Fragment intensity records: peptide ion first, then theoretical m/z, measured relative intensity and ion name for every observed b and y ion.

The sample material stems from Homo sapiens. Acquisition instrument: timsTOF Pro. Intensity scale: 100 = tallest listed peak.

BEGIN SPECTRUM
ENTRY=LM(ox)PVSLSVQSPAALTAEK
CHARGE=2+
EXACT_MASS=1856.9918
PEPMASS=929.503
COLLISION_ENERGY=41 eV
| m/z | abundance (%) | ion |
| ----- | ----- | ----- |
| 1597.880 | 9 | y16 |
| 1410.766 | 24 | b14 |
| 1401.758 | 7 | y14 |
| 1314.726 | 49 | y13 |
| 1201.642 | 41 | y12 |
| 1114.610 | 52 | y11 |
| 1058.555 | 12 | b10 |
| 1015.542 | 47 | y10 |
| 971.523 | 9 | b9 |
| 887.483 | 27 | y9 |
| 843.464 | 10 | b8 |
| 800.451 | 100 | y8 |
| 744.396 | 8 | b7 |
| 657.364 | 39 | b6 |
| 632.361 | 12 | y6 |
| 561.324 | 25 | y5 |
| 544.280 | 30 | b5 |
| 457.248 | 61 | b4 |
| 448.240 | 26 | y4 |
| 347.193 | 32 | y3 |
| 276.155 | 40 | y2 |
| 261.127 | 44 | b2 |
END SPECTRUM

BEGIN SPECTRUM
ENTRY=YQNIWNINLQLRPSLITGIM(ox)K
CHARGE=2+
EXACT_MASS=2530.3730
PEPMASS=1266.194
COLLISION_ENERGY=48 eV
| m/z | abundance (%) | ion |
| ----- | ----- | ----- |
| 1131.655 | 100 | y10 |
| 975.554 | 74 | y9 |
| 932.462 | 72 | b7 |
| 678.385 | 51 | y6 |
| 565.301 | 99 | y5 |
| 464.254 | 64 | y4 |
| 406.172 | 77 | b3 |
END SPECTRUM

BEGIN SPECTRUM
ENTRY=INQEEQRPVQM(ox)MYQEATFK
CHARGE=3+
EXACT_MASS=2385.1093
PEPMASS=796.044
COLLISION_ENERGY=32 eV
| m/z | abundance (%) | ion |
| ----- | ----- | ----- |
| 1391.633 | 24 | y11 |
| 1164.506 | 62 | y9 |
| 1137.020 | 52 | y18 2+ |
| 1079.998 | 85 | y17 2+ |
| 1017.471 | 13 | y8 |
| 1015.969 | 90 | y16 2+ |
| 951.448 | 24 | y15 2+ |
| 898.438 | 26 | b7 |
| 896.411 | 52 | b14 2+ |
| 886.927 | 100 | y14 2+ |
| 886.430 | 13 | y7 |
| 744.847 | 45 | y12 2+ |
| 723.367 | 33 | y6 |
| 685.330 | 71 | b11 2+ |
| 611.812 | 93 | b10 2+ |
| 582.757 | 74 | y9 2+ |
| 547.783 | 72 | b9 2+ |
| 498.249 | 66 | b8 2+ |
| 485.235 | 40 | b4 |
| 466.266 | 45 | y4 |
| 395.229 | 88 | y3 |
| 356.193 | 56 | b3 |
END SPECTRUM

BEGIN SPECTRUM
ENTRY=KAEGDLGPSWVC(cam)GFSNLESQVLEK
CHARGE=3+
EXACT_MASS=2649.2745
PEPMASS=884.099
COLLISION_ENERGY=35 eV
| m/z | abundance (%) | ion |
| ----- | ----- | ----- |
| 1591.721 | 11 | b15 |
| 1510.721 | 59 | y13 |
| 1357.620 | 43 | b13 |
| 1350.690 | 11 | y12 |
| 1300.599 | 30 | b12 |
| 1293.668 | 93 | y11 |
| 1252.592 | 24 | b23 2+ |
| 1188.070 | 64 | b22 2+ |
| 1146.600 | 58 | y10 |
| 1140.568 | 100 | b11 |
| 1133.046 | 54 | y20 2+ |
| 1131.528 | 72 | b21 2+ |
| 1081.994 | 56 | b20 2+ |
| 1075.533 | 43 | y19 2+ |
| 1059.568 | 47 | y9 |
| 1041.500 | 89 | b10 |
| 1018.991 | 59 | y18 2+ |
| 1017.965 | 79 | b19 2+ |
| 990.480 | 89 | y17 2+ |
| 974.449 | 48 | b18 2+ |
| 945.525 | 49 | y8 |
| 909.928 | 51 | b17 2+ |
| 898.438 | 37 | y15 2+ |
| 855.421 | 60 | b9 |
| 853.386 | 29 | b16 2+ |
| 832.441 | 62 | y7 |
| 805.398 | 81 | y14 2+ |
| 796.364 | 96 | b15 2+ |
| 755.864 | 59 | y13 2+ |
| 752.848 | 40 | b14 2+ |
| 703.398 | 85 | y6 |
| 679.314 | 84 | b13 2+ |
| 675.849 | 49 | y12 2+ |
| 671.336 | 53 | b7 |
| 650.803 | 99 | b12 2+ |
| 647.338 | 77 | y11 2+ |
| 616.366 | 66 | y5 |
| 614.314 | 61 | b6 |
| 573.804 | 96 | y10 2+ |
| 570.788 | 58 | b11 2+ |
| 521.254 | 55 | b10 2+ |
| 501.230 | 50 | b5 |
| 488.308 | 56 | y4 |
| 428.214 | 47 | b9 2+ |
| 389.239 | 62 | y3 |
| 386.203 | 44 | b4 |
| 384.698 | 52 | b8 2+ |
| 276.155 | 51 | y2 |
END SPECTRUM

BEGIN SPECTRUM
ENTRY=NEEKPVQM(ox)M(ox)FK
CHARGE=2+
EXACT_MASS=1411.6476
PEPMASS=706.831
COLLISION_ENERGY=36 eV
| m/z | abundance (%) | ion |
| ----- | ----- | ----- |
| 1040.527 | 74 | y8 |
| 912.432 | 53 | y7 |
| 815.379 | 49 | y6 |
| 697.352 | 59 | b6 |
| 441.217 | 92 | y3 |
| 373.135 | 86 | b3 |
| 244.093 | 100 | b2 |
END SPECTRUM

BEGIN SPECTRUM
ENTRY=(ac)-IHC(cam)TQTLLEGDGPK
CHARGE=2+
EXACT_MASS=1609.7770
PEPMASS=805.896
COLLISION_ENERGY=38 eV
| m/z | abundance (%) | ion |
| ----- | ----- | ----- |
| 1318.631 | 69 | y12 |
| 1195.578 | 23 | b10 |
| 1158.600 | 53 | y11 |
| 1138.556 | 49 | b9 |
| 1057.552 | 57 | y10 |
| 1009.514 | 17 | b8 |
| 929.494 | 59 | y9 |
| 828.446 | 35 | y8 |
| 783.345 | 24 | b6 |
| 715.362 | 9 | y7 |
| 682.298 | 79 | b5 |
| 602.278 | 61 | y6 |
| 554.239 | 32 | b4 |
| 473.235 | 58 | y5 |
| 453.191 | 100 | b3 |
| 301.187 | 66 | y3 |
| 293.161 | 44 | b2 |
| 244.166 | 54 | y2 |
END SPECTRUM